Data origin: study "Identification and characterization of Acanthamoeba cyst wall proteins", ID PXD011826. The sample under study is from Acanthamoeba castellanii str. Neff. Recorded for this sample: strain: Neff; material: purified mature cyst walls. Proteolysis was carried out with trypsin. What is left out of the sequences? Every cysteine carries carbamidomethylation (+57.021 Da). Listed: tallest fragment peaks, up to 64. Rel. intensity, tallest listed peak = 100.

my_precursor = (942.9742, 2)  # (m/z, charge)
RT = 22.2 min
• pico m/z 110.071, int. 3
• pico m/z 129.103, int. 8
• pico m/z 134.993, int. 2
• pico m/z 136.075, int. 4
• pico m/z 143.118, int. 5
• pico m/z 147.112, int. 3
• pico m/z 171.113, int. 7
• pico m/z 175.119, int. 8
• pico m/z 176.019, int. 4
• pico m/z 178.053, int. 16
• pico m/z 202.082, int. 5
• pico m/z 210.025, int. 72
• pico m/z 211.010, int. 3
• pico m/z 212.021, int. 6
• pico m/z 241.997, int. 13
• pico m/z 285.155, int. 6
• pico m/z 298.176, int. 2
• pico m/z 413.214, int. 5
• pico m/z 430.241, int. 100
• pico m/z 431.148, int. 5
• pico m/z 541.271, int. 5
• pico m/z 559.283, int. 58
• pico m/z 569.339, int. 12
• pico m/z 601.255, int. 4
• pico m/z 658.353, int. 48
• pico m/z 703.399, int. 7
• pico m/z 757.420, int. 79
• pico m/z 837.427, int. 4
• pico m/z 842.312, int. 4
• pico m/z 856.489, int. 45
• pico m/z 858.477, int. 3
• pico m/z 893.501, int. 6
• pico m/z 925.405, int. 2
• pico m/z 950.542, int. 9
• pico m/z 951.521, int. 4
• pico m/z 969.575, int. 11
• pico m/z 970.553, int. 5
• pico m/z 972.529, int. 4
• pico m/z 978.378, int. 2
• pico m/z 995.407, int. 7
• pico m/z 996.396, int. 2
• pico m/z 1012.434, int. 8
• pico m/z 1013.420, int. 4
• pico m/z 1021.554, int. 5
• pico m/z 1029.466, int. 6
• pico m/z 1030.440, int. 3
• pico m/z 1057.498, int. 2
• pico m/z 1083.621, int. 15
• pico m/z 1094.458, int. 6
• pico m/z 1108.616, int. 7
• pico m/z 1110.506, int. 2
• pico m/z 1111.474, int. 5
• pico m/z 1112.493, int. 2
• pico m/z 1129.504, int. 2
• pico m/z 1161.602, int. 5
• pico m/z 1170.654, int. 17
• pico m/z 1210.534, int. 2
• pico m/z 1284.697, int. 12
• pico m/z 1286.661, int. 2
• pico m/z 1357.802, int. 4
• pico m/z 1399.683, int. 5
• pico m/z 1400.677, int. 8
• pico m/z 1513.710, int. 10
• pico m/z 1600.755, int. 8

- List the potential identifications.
    AVNSNDNSNLVVVEPGTR, secure

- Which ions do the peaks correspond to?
  430.241 → y_4+
757.420 → y_7+
559.283 → y_5+
658.353 → y_6+
856.489 → y_8+
1170.654 → y_11+
1083.621 → y_10+
1284.697 → y_12+
969.575 → y_9+
1012.434 → b_10-NH3+
175.119 → y_1+
171.113 → b_2+
1029.466 → b_10+
285.155 → b_3+
541.271 → y_5-H2O+
143.118 → a_2+
413.214 → y_4-NH3+
202.082 → int. NS
601.255 → b_6+
1110.506 → b_11-H2O+